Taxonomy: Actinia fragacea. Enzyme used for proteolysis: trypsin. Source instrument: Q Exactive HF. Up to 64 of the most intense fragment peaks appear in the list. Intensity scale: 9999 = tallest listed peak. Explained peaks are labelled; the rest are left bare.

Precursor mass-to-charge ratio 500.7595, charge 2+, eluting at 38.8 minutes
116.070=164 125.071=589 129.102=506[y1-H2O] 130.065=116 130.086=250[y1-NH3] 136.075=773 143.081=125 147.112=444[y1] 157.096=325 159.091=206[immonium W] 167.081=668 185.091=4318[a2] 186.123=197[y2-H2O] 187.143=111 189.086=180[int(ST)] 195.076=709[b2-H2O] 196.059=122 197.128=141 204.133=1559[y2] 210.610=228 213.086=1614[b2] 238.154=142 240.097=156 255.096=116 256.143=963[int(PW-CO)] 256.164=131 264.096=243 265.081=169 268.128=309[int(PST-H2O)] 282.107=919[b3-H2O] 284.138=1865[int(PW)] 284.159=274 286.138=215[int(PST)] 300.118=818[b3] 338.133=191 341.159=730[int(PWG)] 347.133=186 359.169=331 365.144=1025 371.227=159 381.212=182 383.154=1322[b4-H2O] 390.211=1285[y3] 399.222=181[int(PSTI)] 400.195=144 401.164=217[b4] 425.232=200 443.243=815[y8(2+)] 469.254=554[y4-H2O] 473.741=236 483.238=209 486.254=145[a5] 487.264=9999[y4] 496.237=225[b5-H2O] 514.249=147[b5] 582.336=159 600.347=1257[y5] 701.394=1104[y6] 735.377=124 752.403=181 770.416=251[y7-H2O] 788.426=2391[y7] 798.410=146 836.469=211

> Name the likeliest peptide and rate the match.
DPSTIPWGK (firm)